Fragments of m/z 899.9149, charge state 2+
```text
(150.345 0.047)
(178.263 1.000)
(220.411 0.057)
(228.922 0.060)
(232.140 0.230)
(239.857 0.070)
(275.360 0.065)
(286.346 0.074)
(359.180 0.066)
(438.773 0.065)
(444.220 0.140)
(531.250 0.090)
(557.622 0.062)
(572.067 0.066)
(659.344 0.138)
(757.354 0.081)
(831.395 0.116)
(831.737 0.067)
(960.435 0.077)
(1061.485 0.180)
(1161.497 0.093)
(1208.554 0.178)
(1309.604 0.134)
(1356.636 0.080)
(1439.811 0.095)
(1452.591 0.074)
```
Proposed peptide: AVDGFTFTEGDKSPDGR
Conf.: 0.99
Next best: none in contention
PTMs: none
Monoisotopic mass: 1797.8170 Da
Precursor error: -0.9 ppm
Bond coverage: 10 of 16
Protein match: Neural cell adhesion molecule 2 (NCAM2, A0A096NAB5)
Neutral mass: 1797.815 Da
Stretches of unproven order: A1-D3, G4-F5, G10-D11, P14-D15, G16-R17
Explained peaks:
y2 232.140
y4 444.220
y5 531.250
y6 659.344
y14²⁺ 757.354
y8 831.395
y9 960.435
y10 1061.485
y11 1208.554
y12 1309.604

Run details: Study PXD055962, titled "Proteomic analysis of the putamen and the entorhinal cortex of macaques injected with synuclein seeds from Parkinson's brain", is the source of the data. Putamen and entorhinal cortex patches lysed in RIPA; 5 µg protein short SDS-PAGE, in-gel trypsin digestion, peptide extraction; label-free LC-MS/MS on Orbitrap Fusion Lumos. The digesting enzyme was trypsin. Tandem mass spectra were obtained on Orbitrap Fusion Lumos by means of HCD fragmentation.